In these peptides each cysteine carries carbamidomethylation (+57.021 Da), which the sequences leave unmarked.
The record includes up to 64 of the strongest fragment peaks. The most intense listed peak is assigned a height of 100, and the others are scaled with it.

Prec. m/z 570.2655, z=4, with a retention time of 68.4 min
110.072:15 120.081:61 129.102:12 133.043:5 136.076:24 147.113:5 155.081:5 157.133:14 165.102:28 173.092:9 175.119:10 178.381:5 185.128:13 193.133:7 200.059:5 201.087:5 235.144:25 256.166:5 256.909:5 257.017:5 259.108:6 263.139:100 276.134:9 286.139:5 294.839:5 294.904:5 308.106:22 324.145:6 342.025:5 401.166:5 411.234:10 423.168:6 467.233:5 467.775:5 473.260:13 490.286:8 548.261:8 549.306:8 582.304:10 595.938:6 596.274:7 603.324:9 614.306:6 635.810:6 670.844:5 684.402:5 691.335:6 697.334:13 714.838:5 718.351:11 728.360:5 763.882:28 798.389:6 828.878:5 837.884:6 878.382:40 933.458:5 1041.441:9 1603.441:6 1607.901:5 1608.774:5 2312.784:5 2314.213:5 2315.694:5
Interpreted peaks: 175.119: y1 +R, 582.304: y4 +LYM, 697.334: y5 +D, 933.458: y7 +HV, 467.233: y7++, 837.884: y13++, 276.134: b2 +FQ, 828.878: y13-H2O++, 259.108: b2-NH3, 110.072: imm H, 120.081: imm F, 136.076: imm Y
Sequence: FQAEQEEFHAQHVDLYMR - probable, 90%
Modifications: none
Elemental formula: C101H144N28O31S
Precursor error: +2.5 ppm
Share of listed intensity explained: 24%
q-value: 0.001
Source protein: Fatty acid synthase subunit alpha (A0A0F7SEZ3)
Position in protein: 523-540
Taxon: Phaffia rhodozyma

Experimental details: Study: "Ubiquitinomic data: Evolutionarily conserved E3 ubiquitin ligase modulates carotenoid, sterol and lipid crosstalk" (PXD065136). Material from Phaffia rhodozyma was analysed. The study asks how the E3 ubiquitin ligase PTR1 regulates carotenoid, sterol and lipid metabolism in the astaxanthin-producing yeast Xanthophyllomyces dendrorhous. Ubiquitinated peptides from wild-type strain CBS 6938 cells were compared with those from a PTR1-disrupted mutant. Sample details: strain: CBS 6938; material: cells; time: 12 h culture; extract: K-ε-GG ubiquitin remnant peptide enrichment. The sample was digested using trypsin. These are HCD spectra acquired on Q Exactive HF-X.